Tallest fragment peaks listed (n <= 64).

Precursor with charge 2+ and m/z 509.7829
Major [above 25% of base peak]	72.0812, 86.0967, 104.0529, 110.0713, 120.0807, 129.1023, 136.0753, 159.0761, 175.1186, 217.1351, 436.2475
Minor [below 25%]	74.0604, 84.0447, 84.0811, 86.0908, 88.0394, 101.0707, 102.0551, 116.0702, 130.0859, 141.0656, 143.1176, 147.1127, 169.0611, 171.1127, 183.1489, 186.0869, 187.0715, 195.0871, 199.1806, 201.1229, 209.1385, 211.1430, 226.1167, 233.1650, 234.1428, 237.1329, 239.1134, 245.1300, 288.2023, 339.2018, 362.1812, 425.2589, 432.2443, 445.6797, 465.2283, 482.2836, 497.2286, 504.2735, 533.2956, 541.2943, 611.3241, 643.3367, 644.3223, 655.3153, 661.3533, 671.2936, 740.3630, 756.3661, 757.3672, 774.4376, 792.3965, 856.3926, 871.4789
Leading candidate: FPLQTPTSK (secure, 99%)
PTMs: none | Molecular formula: C47H75N11O14 | Error: +1.7 ppm | Bond coverage: 7 of 8 | Order taken from the database: P6-T7
Fragment assignments: y1 at 147.1127 | y2 at 234.1428 | y4 at 432.2443 | y5 at 533.2956 | y6 at 661.3533 | y7 at 774.4376 | y8 at 871.4789 | y8(2+) at 436.2475 | b2 at 245.1300 | y1-18 at 129.1023 | y1-17 at 130.0859 | y6-18 at 643.3367 | y6-17 at 644.3223 | a2 at 217.1351 | internal PL-28 at 183.1489 | internal PL at 211.1430 | internal PLQ at 339.2018 | imm T at 74.0604 | imm Q-17 at 84.0447 | imm K-17 at 84.0811 | imm L/I at 86.0967 | imm Q at 101.0707 | imm F at 120.0807

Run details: The sample was taken from Maribacter sp. MAR_2009_72. Sample details: strain: MAR_2009_72 (DSM 29384); material: cells; medium: HaHa_100V with 0.3 g/L casamino acids; treatment: galactose; dose: 2 g/L; time: harvest at OD600 0.25. Proteolytic enzyme: trypsin. The measurements used Q Exactive HF as the mass spectrometer and HCD for fragmentation.